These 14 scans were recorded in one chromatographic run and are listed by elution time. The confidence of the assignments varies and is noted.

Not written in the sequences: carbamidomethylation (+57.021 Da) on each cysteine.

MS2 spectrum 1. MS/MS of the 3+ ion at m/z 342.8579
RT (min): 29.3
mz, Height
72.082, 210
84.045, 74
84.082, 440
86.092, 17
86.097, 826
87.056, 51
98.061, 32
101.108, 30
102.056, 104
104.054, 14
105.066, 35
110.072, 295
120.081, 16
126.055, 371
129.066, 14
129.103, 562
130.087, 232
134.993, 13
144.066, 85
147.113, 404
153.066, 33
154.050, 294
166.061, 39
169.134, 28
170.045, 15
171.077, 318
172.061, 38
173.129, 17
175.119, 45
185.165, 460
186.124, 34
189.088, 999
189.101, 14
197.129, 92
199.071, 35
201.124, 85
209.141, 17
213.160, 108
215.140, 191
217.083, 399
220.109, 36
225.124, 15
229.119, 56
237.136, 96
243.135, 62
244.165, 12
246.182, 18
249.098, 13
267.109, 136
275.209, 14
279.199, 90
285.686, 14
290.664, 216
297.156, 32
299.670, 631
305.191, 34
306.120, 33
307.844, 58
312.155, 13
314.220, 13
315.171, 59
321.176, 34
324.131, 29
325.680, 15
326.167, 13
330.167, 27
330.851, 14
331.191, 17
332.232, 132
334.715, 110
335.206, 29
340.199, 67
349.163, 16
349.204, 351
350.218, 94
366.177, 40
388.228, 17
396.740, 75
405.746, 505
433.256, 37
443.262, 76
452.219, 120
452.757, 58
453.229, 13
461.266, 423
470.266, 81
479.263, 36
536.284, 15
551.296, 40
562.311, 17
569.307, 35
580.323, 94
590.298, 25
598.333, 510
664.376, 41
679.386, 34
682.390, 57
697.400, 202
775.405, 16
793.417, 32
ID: SEIVHEGKK
Reliability: very high, 99%
Organism: Mus musculus
Peak assignments:
72.08 Imm-V
84.05 Imm-E-H2O
84.08 Imm-K-NH3
86.10 Imm-L/I
101.11 Imm-K
102.06 Imm-E
110.07 Imm-H
129.10 y1-H2O+
130.09 y1-NH3+
147.11 y1+
185.17 int(IV-CO)
186.12 int(GK)
189.09 a2+
199.07 b2-H2O+
209.14 int(VH-CO)
213.16 int(IV)
215.14 int(EI-CO)
217.08 b2+
225.12 int(EI-H2O)
237.14 int(VH)
243.14 int(EI)
249.10 int(HE-H2O)
267.11 int(HE)
275.21 y2+
290.66 y5-H2O++
299.67 y5++
306.12 int(HEG-H2O)
312.16 b3-H2O+
314.22 y3-H2O+
324.13 int(HEG)
330.17 b3+
332.23 y3+
340.20 y6-H2O++
349.20 y6++
350.22 int(IVH)
366.18 int(VHE)
396.74 y7-H2O++
405.75 y7++
443.26 y4-H2O+
470.27 y8++
479.26 int(EIVH)
580.32 y5-H2O+
598.33 y5+
679.39 y6-H2O+
697.40 y6+

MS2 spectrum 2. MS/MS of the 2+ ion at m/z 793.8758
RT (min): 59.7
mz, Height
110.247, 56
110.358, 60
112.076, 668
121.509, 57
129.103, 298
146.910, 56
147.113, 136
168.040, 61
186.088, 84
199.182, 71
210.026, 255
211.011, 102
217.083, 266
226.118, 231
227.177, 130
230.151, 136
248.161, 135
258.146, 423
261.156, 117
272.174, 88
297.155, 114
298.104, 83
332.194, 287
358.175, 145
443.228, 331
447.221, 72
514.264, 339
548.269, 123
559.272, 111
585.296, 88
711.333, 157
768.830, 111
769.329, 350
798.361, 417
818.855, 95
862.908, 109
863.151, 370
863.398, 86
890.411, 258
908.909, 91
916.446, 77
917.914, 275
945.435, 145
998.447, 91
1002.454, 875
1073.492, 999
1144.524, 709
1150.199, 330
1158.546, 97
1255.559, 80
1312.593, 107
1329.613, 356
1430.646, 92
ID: (+27.99)-KTGQAAGFSYTDANK
Reliability: low, 45%
Runners-up: K(+27.99)TGQAAGFSYTDANK [low, 40%]
Positional isomers that this scan does not fully resolve.
Organism: Mus musculus
Peak assignments, assuming the first:
129.10 a1+
147.11 y1+
186.09 int(GQ)
217.08 int(TD)
230.15 a2+
258.15 b2+
261.16 y2+
297.16 b3-H2O+
332.19 y3+
358.18 int(TGQA)
443.23 b4+
447.22 y4+
514.26 b5+
548.27 y5+
585.30 b6+
711.33 y6+
798.36 y7+
945.44 y8+
1002.45 y9+
1073.49 y10+
1144.52 y11+
1255.56 b12+
1312.59 y13-NH3+
1329.61 y13+
1430.65 y14+

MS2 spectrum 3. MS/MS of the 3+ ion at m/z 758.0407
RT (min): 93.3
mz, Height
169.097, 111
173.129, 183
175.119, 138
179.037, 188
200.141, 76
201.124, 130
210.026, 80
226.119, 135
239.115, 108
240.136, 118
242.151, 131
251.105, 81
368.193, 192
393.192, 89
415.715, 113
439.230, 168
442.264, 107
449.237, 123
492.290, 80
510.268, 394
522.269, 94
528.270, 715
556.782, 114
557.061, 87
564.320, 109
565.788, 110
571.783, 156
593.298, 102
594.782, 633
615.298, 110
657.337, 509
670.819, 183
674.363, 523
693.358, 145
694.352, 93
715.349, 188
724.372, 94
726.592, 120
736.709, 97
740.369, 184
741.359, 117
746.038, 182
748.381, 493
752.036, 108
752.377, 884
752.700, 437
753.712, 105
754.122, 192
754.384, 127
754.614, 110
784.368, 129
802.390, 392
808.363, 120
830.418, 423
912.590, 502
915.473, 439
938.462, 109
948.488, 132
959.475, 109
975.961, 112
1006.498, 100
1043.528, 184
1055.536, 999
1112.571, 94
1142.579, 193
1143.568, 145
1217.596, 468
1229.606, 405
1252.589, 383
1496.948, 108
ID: IRENMASLQSSPQHQ(+0.98)ELFR
Reliability: very high, 98%
Organism: Mus musculus
Peak assignments:
173.13 int(SL-CO)
175.12 y1+
201.12 int(SL)
226.12 int(PQ)
242.15 int(LQ)
393.19 b7-NH3++
415.72 y6++
449.24 b8-H2O++
522.27 b9++
528.27 y8++
556.78 b10-H2O++
564.32 y4+
565.79 b10++
571.78 y9++
615.30 y10++
670.82 y11-NH3++
693.36 y5+
715.35 b6+
752.04 parent-H2O+++
752.38 parent-NH3+++
784.37 b7-H2O+
802.39 b7+
830.42 y6+
915.47 b8+
975.96 b17++
1043.53 b9+
1055.54 y8+
1112.57 b10-H2O+
1142.58 y9+
1217.60 b11+
1229.61 y10+

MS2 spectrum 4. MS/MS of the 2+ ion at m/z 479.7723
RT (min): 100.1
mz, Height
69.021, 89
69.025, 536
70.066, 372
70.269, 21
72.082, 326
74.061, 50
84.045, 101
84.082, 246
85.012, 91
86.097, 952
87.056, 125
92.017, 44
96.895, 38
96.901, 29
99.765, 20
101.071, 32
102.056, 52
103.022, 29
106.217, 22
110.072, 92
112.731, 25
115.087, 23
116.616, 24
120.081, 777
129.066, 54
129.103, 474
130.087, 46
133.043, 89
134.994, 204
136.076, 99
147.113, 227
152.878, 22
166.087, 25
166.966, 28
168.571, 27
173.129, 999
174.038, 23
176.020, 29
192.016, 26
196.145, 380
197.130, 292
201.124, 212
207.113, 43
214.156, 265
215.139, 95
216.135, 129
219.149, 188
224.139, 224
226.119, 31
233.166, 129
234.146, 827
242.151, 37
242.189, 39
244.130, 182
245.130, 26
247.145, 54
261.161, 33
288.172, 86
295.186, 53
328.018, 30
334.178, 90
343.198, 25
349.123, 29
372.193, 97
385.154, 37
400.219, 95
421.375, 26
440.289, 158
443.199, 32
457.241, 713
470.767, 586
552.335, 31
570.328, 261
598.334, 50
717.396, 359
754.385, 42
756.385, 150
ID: QIFLGGVD(-18.01)K
Reliability: high, 90%
Organism: Mus musculus
Peak assignments:
72.08 Imm-V
84.05 Imm-Q-NH3
84.08 Imm-K-NH3
86.10 Imm-L/I
101.07 a1+
120.08 Imm-F
129.10 y1-H2O+
130.09 y1-NH3+
147.11 y1+
214.16 a2+
224.14 b2-H2O+
226.12 y2-H2O+
233.17 int(IF-CO)
242.15 b2+
244.13 y2+
261.16 int(IF)
343.20 y3+
372.19 b3-NH3+
400.22 y4+
457.24 y5+
470.77 parent-H2O++
570.33 y6+
598.33 b6-H2O+
717.40 y7+

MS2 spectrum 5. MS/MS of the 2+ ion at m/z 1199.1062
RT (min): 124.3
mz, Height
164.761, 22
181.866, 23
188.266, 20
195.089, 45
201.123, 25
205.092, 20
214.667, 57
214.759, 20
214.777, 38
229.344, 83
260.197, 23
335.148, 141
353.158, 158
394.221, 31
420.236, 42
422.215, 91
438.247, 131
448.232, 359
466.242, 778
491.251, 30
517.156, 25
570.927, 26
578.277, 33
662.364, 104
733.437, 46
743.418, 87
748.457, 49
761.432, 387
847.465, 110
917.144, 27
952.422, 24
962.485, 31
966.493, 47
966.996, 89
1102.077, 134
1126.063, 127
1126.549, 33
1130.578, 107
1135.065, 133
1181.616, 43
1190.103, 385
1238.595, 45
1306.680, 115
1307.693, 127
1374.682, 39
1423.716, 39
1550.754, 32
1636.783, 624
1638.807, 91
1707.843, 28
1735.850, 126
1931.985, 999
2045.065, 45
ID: HGGTIPVVPTAEFQ(+0.98)DRISGASEK
Reliability: very high, 98%
Organism: Mus musculus
Peak assignments:
195.09 b2+
201.12 int(IS)
335.15 b4-H2O+
353.16 b4+
438.25 a5+
448.23 b5-H2O+
466.24 b5+
491.25 y5+
578.28 y6+
662.36 b7+
733.44 a8+
743.42 b8-H2O+
761.43 b8+
847.47 y8+
962.49 y9+
966.49 y18++
967.00 y18++ iso1
1102.08 y21++
1126.06 b22++
1130.58 y22++
1190.10 parent-H2O++
1238.60 y11+
1306.68 b13+
1307.69 b13+ iso1
1550.75 b15+
1636.78 y15+
1735.85 y16+
1931.99 y18+
2045.07 y19+

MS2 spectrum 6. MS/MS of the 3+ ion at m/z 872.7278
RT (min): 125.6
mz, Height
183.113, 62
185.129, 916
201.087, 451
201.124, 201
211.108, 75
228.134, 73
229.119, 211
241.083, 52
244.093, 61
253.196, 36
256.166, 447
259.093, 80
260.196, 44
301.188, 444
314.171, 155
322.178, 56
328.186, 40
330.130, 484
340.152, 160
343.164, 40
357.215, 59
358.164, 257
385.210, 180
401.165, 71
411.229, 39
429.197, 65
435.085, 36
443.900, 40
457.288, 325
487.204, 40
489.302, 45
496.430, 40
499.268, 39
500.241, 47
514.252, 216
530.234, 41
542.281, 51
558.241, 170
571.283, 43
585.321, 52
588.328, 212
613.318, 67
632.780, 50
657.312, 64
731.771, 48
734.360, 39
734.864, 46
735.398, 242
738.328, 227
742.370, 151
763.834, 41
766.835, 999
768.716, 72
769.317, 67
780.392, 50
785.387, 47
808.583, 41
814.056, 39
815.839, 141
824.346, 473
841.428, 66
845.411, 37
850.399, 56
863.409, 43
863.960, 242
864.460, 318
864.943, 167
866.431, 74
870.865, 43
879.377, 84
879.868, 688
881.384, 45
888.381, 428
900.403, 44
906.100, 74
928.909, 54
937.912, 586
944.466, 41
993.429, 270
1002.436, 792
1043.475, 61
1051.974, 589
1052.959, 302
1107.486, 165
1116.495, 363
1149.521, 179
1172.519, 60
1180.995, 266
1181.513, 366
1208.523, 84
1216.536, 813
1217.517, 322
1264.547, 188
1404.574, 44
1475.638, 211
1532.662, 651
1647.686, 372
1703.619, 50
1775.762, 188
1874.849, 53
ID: ALAEEVEVQDGPNDD(-18.01)GEMFMRPGK
Reliability: moderate, 65%
Runners-up: ALAEEVEVQDGPNDDGE(-18.01)MFMRPGK [very low, 20%]
Positional isomers that this scan does not fully resolve.
Organism: Mus musculus
Peak assignments, assuming the first:
185.13 b2+
201.09 int(AE)
201.12 int(EV-CO)
211.11 int(EV-H2O)
228.13 int(VQ)
229.12 int(EV)
241.08 int(EE-H2O)
244.09 int(QD)
256.17 b3+
259.09 int(EE)
301.19 y3+
314.17 int(LAE)
328.19 int(VEV)
330.13 int(AEE)
340.15 int(EEV-H2O)
343.16 int(VQD)
357.22 a4+
358.16 int(EEV)
385.21 b4+
429.20 int(AEEV)
457.29 y4+
487.20 int(EEVE)
514.25 b5+
585.32 a6+
588.33 y5+
613.32 b6+
632.78 y11++
735.40 y6+
738.33 y13++
742.37 b7+
766.84 y14++
815.84 y15-NH3++
824.35 y15++
841.43 b8+
866.43 y7+
879.38 y16-H2O++
879.87 y16-NH3++
888.38 y16++
928.91 y17-H2O++
937.91 y17++
993.43 y18-H2O++
1002.44 y18++
1051.97 y19++
1107.49 y20-H2O++
1116.50 y20++
1149.52 y10+
1181.00 y21++
1216.54 y22++
1264.55 y11+
1475.64 y13+
1532.66 y14+
1647.69 y15+
1775.76 y16+
1874.85 y17+

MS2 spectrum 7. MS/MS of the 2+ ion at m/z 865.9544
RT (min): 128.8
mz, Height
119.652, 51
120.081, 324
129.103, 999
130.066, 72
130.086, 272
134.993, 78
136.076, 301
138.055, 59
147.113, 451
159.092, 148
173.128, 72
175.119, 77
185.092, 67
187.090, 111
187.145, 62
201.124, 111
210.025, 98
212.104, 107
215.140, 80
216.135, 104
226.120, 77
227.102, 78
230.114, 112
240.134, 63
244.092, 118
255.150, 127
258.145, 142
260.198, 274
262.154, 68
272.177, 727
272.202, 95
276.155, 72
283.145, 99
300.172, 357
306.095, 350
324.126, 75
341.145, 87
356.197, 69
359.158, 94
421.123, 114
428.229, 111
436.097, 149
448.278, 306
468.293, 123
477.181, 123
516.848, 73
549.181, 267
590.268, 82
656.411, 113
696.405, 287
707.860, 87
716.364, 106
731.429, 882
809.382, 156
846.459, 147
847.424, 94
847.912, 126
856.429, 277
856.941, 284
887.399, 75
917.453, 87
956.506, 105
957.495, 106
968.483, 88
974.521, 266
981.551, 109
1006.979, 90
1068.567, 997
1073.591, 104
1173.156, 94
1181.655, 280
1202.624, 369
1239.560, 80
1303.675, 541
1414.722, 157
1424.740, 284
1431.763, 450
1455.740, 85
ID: WLQTEVQN(+0.98)PSVTSKI
Reliability: very high, 98%
Organism: Mus musculus
Peak assignments:
159.09 Imm-W
260.20 y2+
272.18 a2+
300.17 b2+
341.15 int(QN(+0.98)P)
359.16 int(QTE)
428.23 b3+
448.28 y4+
707.86 y13-NH3++
716.36 y13++
731.43 y7+
846.46 y8+
856.94 parent-H2O++
956.51 y9-H2O+
957.50 y9-NH3+
974.52 y9+
1073.59 y10+
1202.62 y11+
1303.68 y12+
1414.72 y13-NH3+

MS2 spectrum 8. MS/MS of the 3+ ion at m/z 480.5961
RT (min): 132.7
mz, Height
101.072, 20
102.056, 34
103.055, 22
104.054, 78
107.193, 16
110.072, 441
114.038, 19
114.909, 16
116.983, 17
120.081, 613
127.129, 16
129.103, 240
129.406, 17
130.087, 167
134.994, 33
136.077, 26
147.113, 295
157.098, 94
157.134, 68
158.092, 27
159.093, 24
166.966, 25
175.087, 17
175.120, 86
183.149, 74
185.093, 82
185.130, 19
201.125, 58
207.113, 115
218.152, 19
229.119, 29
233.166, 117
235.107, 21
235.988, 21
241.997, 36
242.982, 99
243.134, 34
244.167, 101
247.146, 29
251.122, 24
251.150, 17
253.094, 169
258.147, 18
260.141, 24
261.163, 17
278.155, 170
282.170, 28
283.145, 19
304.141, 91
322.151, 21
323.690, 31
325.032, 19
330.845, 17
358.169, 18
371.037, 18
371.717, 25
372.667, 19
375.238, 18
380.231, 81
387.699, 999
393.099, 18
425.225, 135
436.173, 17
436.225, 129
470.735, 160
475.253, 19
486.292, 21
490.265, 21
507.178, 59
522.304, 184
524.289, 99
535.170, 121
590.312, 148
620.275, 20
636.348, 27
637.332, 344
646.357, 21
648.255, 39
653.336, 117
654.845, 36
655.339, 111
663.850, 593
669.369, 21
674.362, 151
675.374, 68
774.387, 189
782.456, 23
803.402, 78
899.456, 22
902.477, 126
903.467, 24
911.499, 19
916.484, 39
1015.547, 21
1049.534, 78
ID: IFRQQ(+0.98)LEVFMK
Reliability: low, 55%
Runners-up: IFRQ(+0.98)QLEVFMK [low, 40%]
Positional isomers that this scan does not fully resolve.
Peak assignments, assuming the first:
101.07 Imm-Q
102.06 Imm-E
104.05 Imm-M
120.08 Imm-F
129.10 y1-H2O+
130.09 y1-NH3+
147.11 y1+
233.17 a2+
260.14 y2-H2O+
261.16 b2+
278.16 y2+
425.23 y3+
524.29 y4+
590.31 y9++
653.34 y5+
654.85 y10-H2O++
655.34 y10-NH3++
663.85 y10++
674.36 b5+
899.46 b7-NH3+
916.48 b7+
1015.55 b8+

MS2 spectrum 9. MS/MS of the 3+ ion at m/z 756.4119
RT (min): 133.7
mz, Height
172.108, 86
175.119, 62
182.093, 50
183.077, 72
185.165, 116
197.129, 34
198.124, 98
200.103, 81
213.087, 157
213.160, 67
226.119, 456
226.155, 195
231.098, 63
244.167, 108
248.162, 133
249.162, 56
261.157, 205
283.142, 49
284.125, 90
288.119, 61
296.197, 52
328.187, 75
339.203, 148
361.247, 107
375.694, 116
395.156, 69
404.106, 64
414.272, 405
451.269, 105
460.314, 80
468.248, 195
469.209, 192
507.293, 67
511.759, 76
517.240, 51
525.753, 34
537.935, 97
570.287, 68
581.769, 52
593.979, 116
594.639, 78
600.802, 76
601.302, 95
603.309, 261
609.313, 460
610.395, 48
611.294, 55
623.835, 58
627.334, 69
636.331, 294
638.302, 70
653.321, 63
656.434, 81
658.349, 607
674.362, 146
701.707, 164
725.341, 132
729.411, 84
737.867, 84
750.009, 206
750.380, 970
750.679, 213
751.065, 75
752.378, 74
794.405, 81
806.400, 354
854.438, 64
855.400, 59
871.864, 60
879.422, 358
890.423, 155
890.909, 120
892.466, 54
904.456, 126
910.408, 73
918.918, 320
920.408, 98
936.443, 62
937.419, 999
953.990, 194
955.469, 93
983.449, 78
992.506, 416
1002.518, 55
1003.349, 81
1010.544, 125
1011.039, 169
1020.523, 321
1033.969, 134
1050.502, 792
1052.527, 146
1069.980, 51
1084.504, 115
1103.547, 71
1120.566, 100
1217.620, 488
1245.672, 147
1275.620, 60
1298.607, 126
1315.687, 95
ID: unidentified

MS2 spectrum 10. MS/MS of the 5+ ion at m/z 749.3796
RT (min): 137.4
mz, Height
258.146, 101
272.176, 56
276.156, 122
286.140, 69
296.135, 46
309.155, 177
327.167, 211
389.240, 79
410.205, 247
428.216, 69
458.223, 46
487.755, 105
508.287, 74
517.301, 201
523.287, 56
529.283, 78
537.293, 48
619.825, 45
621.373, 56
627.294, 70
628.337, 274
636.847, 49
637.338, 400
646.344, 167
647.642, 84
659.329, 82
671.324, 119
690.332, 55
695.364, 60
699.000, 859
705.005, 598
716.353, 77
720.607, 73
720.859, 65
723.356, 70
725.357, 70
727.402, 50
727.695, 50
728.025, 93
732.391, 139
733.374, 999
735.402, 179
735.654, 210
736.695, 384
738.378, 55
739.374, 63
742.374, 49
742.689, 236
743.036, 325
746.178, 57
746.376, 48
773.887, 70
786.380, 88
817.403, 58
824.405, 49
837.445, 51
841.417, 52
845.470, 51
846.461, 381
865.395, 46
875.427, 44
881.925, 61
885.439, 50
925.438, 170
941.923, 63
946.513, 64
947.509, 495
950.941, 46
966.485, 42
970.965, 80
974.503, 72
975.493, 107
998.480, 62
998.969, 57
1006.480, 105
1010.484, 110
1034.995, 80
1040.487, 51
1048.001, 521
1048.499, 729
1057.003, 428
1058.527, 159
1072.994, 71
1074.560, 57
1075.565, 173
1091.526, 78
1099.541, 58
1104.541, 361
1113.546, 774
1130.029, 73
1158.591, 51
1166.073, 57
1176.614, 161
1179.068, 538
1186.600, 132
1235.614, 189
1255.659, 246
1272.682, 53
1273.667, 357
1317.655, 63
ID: VISHAISEHVEDAGVHSGDATLMLPTQTISQ(+0.98)GAIEK
Reliability: very high, 98%
Organism: Mus musculus
Peak assignments:
258.15 y2-H2O+
276.16 y2+
296.14 int(SHA)
309.16 int(PTQ-H2O)
327.17 int(PTQ)
389.24 y3+
428.22 int(PTQT)
487.76 b9++
508.29 b5+
517.30 y5+
529.28 y10-H2O++
537.29 b10++
621.37 b6+
628.34 y6-H2O+
637.34 y12++
646.34 y6+
647.64 b19+++
659.33 b12++
671.32 b20+++
705.01 b21+++
716.35 y7-NH3+
723.36 b14++
733.37 y7+
786.38 b23+++
837.45 b8+
841.42 b16++
846.46 y8+
946.51 a9+
947.51 y9+
966.49 b28+++
970.97 b19++
974.50 b9+
1006.48 b20++
1048.00 b21-H2O++
1048.50 b21-H2O++ iso1
1057.00 b21++
1058.53 y10-NH3+
1075.57 y10+
1104.54 b22-H2O++
1113.55 b22++
1158.59 y11-H2O+
1176.61 y11+
1179.07 b23++
1235.61 b24++
1255.66 y12-H2O+
1273.67 y12+
1317.66 b12+

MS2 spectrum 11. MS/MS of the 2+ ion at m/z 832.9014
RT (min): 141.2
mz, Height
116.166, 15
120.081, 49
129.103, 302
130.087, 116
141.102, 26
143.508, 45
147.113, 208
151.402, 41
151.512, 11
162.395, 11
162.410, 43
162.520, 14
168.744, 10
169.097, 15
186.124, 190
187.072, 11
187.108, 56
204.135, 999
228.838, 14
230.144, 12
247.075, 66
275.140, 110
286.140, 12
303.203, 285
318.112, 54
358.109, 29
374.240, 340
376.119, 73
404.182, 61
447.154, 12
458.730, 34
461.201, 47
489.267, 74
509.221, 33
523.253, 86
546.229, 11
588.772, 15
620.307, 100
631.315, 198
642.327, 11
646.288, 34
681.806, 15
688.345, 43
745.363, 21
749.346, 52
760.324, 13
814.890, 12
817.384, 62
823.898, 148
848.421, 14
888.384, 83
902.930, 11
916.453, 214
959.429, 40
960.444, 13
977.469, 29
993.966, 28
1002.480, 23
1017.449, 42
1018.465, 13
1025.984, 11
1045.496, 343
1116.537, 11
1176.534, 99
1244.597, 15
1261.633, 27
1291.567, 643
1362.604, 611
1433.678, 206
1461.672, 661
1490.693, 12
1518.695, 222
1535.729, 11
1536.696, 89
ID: (+27.99)-FVEGAREVEMDAVGK
Reliability: high, 85%
Organism: Mus musculus
Peak assignments:
120.08 Imm-F
129.10 y1-H2O+
130.09 y1-NH3+
147.11 y1+
186.12 y2-H2O+
187.07 int(EG)
187.11 y2-NH3+
204.14 y2+
247.08 int(MD)
275.14 b2+
286.14 int(VEG)
303.20 y3+
318.11 int(MDA)
358.11 int(EMD-H2O)
374.24 y4+
376.12 int(EMD)
404.18 b3+
447.15 int(EMDA)
458.73 b8++
461.20 b4+
489.27 y5+
523.25 b9++
588.77 b10++
620.31 y6+
631.32 y12++
646.29 b11++
681.81 b12++
688.35 b6+
749.35 y7+
817.38 b7+
823.90 parent-H2O++
848.42 y8+
916.45 b8+
960.44 y9-NH3+
977.47 y9+
1045.50 b9+
1116.54 y10-NH3+
1176.53 b10+
1244.60 y12-NH3+
1261.63 y12+
1291.57 b11+
1362.60 b12+
1433.68 a13+
1461.67 b13+
1490.69 a14+
1518.70 b14+

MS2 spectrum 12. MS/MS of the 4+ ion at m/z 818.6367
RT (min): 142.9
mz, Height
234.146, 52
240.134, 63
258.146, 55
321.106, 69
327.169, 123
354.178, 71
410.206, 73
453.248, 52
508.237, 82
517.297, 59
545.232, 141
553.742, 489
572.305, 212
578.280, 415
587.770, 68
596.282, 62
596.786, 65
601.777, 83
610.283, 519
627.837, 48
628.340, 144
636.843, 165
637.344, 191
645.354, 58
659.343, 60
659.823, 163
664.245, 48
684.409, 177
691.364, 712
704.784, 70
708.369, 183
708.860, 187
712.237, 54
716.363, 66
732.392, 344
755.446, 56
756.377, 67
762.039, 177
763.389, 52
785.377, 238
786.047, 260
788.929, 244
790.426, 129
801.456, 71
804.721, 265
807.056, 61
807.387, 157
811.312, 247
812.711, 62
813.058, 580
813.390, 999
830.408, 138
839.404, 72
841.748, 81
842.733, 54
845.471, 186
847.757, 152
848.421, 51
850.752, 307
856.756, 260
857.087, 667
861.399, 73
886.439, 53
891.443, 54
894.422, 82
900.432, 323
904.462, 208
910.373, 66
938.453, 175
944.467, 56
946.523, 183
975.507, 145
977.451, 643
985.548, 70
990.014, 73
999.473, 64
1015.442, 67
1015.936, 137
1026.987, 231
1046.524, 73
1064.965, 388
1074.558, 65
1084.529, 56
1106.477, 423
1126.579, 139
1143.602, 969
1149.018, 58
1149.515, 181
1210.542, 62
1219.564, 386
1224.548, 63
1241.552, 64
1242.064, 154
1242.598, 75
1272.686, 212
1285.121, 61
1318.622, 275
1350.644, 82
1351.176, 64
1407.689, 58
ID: unassigned

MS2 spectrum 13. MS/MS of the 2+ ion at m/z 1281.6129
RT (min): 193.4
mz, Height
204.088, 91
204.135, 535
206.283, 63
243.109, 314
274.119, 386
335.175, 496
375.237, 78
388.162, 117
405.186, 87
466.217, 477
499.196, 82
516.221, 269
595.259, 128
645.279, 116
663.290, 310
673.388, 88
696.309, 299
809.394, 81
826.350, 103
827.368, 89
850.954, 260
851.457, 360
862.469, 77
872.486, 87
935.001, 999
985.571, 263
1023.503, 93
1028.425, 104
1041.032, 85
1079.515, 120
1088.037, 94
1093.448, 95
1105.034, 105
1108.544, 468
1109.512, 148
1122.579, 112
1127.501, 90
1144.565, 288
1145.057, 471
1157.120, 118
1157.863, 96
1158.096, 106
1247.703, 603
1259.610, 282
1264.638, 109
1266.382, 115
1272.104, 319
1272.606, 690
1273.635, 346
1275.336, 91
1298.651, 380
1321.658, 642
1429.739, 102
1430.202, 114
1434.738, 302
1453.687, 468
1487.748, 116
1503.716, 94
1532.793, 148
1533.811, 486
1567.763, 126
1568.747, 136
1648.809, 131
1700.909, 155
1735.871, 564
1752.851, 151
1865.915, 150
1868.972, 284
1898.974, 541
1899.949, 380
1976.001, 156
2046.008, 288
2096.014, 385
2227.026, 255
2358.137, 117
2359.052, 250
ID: SWNQFYSDVLGRPTTLTEMMGK as its M+1 isotope
Reliability: very high, 99%
Organism: Mus musculus
Peak assignments:
204.14 y2+
243.11 int(NQ)
274.12 b2+
335.18 y3+
388.16 b3+
466.22 y4+
499.20 b4-NH3+
516.22 b4+
595.26 y5+
645.28 b5-H2O+
663.29 b5+
696.31 y6+
809.39 y7+
826.35 b6+
1023.50 y18++
1028.43 b8+
1105.03 b19-H2O++
1108.54 y10+
1127.50 b9+
1144.57 y20++
1145.06 y20++ iso1
1264.64 y11+
1272.10 parent-H2O++
1272.61 parent-NH3++
1321.66 y12+
1434.74 y13+
1453.69 b12+
1533.81 y14+
1735.87 y16+
1752.85 b15+
1865.92 b16+
2046.01 y18+
2096.01 b18+
2227.03 b19+

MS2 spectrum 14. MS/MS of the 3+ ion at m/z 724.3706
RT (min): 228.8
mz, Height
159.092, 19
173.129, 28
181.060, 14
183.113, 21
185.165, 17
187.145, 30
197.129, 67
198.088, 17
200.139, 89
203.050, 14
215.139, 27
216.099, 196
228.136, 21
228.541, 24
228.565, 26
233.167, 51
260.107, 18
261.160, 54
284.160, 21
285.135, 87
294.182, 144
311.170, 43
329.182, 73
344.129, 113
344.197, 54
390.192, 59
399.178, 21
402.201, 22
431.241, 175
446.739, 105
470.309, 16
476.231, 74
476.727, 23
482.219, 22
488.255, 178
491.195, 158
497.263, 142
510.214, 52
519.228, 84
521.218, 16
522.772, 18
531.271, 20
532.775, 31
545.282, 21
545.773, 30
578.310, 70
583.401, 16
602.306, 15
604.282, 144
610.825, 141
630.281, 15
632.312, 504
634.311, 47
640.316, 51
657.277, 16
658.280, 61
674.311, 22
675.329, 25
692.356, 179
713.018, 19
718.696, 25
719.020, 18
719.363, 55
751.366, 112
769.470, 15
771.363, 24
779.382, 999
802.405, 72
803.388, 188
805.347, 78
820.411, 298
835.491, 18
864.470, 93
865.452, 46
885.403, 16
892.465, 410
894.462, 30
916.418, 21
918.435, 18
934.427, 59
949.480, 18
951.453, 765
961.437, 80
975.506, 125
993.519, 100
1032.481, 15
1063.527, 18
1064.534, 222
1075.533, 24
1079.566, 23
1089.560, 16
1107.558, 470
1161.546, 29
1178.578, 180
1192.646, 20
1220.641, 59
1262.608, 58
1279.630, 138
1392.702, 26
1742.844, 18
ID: M(+15.99)E(-18.01)LFLFLTNIMQNFHFK
Reliability: high, 85%
Peak assignments:
187.15 int(LT-CO)
197.13 int(LT-H2O)
198.09 int(TN-H2O)
200.14 int(NI-CO)
215.14 int(LT)
216.10 int(TN)
228.14 int(NI)
233.17 int(LF-CO)
260.11 int(MQ)
261.16 int(LF)
285.14 int(FH)
294.18 y2+
311.17 int(LTN-H2O)
329.18 int(LTN)
399.18 int(NFH)
402.20 y6-NH3++
431.24 y3+
476.23 y7++
519.23 b4+
521.22 int(MQNF)
532.78 y8++
578.31 y4+
632.31 b5+
640.32 y10++
675.33 y5-NH3+
692.36 y5+
718.70 parent-NH3+++
779.38 b6+
803.39 y6-NH3+
820.41 y6+
864.47 a7+
892.47 b7+
934.43 y7-NH3+
951.45 y7+
975.51 b8-H2O+
993.52 b8+
1064.53 y8+
1079.57 a9+
1107.56 b9+
1161.55 y9-NH3+
1178.58 y9+
1192.65 a10+
1220.64 b10+
1262.61 y10-NH3+
1279.63 y10+
1392.70 y11+

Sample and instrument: Material from Mus musculus was analysed. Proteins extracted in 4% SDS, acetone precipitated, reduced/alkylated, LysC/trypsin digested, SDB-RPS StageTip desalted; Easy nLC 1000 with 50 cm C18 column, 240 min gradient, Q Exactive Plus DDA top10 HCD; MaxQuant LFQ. Sample details: material: primary hepatocytes; genotype: liver-specific Cluh knockout. Proteins were digested with trypsin. Fragmentation was done with HCD.